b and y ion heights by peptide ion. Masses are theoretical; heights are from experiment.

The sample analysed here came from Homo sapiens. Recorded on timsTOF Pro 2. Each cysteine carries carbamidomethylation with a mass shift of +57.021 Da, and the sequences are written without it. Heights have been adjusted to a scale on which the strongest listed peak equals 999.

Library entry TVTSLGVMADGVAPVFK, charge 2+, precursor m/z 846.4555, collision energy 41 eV
294.181 747 y2
302.171 930 b3
389.203 712 b4
490.302 841 y4
502.287 514 b5
559.309 599 b6
561.340 999 y5
658.377 682 b7
717.429 544 y7
832.456 485 y8
860.455 801 b9
903.493 406 y9
1032.503 143 b11
1034.534 539 y10
1133.602 376 y11
1190.624 504 y12

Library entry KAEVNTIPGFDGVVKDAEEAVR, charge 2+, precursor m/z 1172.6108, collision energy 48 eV
428.250 511 b4
643.341 947 b6
674.347 360 y6
756.425 360 b7
1016.537 761 y9
1172.595 999 b11
1172.627 494 y11

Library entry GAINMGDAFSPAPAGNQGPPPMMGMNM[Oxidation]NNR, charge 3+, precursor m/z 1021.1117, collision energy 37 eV
289.162 414 y2
403.205 560 y3
544.255 999 b6
550.240 711 y4
654.769 970 y11^2
659.282 263 b7
664.283 748 y5
703.296 828 y12^2
730.319 535 b8
731.807 794 y13^2
795.836 853 y14^2
852.345 385 y7
877.387 752 b9
881.368 146 y16^2
964.419 389 b10
965.413 435 y18^2
1049.458 819 y20^2
1092.974 54 y21^2
1132.509 543 b12
1405.584 196 y12

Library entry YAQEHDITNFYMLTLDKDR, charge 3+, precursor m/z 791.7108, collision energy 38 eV
290.146 436 y2
363.166 379 b3
418.241 431 y3
430.745 686 y7^2
496.266 118 y8^2
533.268 999 y4
536.738 672 b9^2
577.797 172 y9^2
610.273 436 b10^2
629.268 428 b5
646.352 350 y5
651.332 528 y10^2
708.353 287 y11^2
744.295 327 b6
747.400 632 y6
757.324 284 b12^2
758.877 554 y12^2
815.419 385 y13^2
857.379 445 b7
860.484 947 y7
941.462 287 y15^2
958.427 313 b8
991.524 448 y8
1005.983 385 y16^2
1042.493 195 b17^2
1072.469 250 b9
1154.587 359 y9
1219.538 215 b10
1382.601 215 b11